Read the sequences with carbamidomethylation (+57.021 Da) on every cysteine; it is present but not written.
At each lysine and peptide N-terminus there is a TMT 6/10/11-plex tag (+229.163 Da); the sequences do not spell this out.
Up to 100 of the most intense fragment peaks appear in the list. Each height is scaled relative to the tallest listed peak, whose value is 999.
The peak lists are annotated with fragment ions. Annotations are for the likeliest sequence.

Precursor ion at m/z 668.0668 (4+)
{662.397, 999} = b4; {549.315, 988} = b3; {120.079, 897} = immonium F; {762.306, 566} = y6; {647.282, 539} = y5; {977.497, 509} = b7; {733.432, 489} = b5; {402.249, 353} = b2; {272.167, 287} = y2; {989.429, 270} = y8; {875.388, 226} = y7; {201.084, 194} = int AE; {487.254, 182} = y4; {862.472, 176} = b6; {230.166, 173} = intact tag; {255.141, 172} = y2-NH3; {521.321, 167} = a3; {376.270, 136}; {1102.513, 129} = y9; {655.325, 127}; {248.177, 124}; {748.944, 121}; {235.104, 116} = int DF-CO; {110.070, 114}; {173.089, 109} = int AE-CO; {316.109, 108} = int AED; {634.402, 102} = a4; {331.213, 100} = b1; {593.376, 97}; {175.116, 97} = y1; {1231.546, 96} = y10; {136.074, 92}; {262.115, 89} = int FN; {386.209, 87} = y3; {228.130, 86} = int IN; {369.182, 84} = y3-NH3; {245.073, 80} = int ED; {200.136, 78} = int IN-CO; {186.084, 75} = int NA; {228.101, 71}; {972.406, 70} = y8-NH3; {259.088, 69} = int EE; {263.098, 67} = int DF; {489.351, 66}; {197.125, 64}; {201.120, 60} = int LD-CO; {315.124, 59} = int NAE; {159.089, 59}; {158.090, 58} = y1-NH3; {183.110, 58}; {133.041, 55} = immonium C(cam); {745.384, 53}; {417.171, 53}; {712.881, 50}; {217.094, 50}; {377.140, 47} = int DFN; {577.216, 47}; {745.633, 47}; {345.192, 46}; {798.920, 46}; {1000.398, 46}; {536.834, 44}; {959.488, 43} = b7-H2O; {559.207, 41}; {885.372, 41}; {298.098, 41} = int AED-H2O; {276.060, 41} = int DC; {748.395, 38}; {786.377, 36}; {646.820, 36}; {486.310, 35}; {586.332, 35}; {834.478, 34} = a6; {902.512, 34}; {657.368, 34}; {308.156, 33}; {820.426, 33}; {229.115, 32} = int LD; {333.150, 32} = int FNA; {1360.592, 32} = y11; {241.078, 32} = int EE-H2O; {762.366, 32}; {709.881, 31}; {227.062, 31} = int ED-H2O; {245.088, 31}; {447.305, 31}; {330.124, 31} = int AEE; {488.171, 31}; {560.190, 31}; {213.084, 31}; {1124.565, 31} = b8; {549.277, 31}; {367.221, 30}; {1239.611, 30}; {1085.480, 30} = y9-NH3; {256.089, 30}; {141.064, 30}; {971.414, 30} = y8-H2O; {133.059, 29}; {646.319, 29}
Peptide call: TAFLAEDFNAEEINLDCTNPR, 99%
Modifications: only the fixed ones; Formula: C112[13C]4H178N29[15N]O40S; Calculated monoisotopic mass: 2668.2642 Da; Precursor error: -9.8 ppm; Backbone bonds with an ion: 19 of 20; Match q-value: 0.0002; Residues the ladder does not order: N9-A10

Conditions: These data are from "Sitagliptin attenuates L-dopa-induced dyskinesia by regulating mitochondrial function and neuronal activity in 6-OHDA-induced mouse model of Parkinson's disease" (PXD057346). The specimen is from Mus musculus. Recorded for this sample: run type: fraction series; material: striatum; mixed conditions: vehicle + L-dopa and sitagliptin + L-dopa; fraction: fraction 11. Cleavage enzyme: trypsin. Precursors were fragmented using HCD; instrument: Orbitrap Exploris 240.